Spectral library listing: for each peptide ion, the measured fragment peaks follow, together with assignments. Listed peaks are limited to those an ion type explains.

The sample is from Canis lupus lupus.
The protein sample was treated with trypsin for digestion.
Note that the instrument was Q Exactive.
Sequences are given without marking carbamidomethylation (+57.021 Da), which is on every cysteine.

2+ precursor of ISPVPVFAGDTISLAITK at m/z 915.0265
1628.933(289) <y16+>
1531.871(327) <y15+>
1432.802(9999) <y14+>
1414.797(343) <y14-H2O+>
1335.751(870) <y13+>
1236.681(4707) <y12+>
1089.612(2676) <y11+>
1018.577(2922) <y10+>
983.516(355) <b10+>
961.557(659) <y9+>
846.529(854) <y8+>
745.479(396) <y7+>
716.904(4819) <y14++>
632.397(1135) <y6+>
618.842(333) <y12++>
587.281(711) <internal PVFAGD>
545.366(301) <y5+>
432.281(765) <y4+>
415.233(951) <internal PVFA>
397.243(1538) <b4+>
393.248(408) <internal PVPV>
379.235(288) <b4-H2O+>
369.249(1770) <a4+>
361.246(382) <y3+>
344.196(1423) <internal PVF>
298.175(1351) <b3+>
294.180(258) <internal PVP>
284.159(1608) <internal SPV>
280.165(3657) <b3-H2O+>
248.160(856) <y2+>
201.123(731) <b2+>
197.128(5087) <internal PV>
185.091(442) <internal SP>
173.128(485) <a2+>
169.133(7333) <internal PV-CO>
147.113(339) <y1+>
129.102(311) <y1-H2O+>
ID confidence: almost certain

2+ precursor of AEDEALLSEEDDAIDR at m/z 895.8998
1590.717(380) <y14+>
1476.689(235) <y13+ 13C>
1475.679(205) <y13+>
1346.638(1527) <y12+>
1275.602(3171) <y11+>
1257.593(332) <y11-H2O+>
1162.518(7011) <y10+>
1144.508(428) <y10-H2O+>
1049.434(9999) <y9+>
1031.417(382) <y9-H2O+>
962.402(1971) <y8+>
944.400(264) <y8-H2O+>
833.360(1606) <y7+>
742.354(333) <b7+>
704.320(797) <y6+>
629.276(1604) <b6+>
611.263(329) <b6-H2O+>
601.280(624) <a6+>
589.293(1372) <y5+>
516.192(1835) <b5+>
498.176(472) <b5-H2O+>
488.199(489) <a5+>
474.265(1649) <y4+>
445.154(1205) <b4+>
429.197(992) <internal DEAL>
427.144(1025) <b4-H2O+>
417.160(371) <a4+>
403.230(276) <y3+>
374.118(290) <internal EDE>
356.108(324) <internal EDE-H2O>
316.112(4128) <b3+>
314.170(564) <internal EAL>
298.103(463) <b3-H2O+>
290.145(666) <y2+>
245.075(1525) <internal ED>
227.065(239) <internal ED-H2O>
201.086(1653) <b2+>
185.128(263) <internal AL>
175.118(1781) <y1+>
173.091(649) <a2+>
ID confidence: almost certain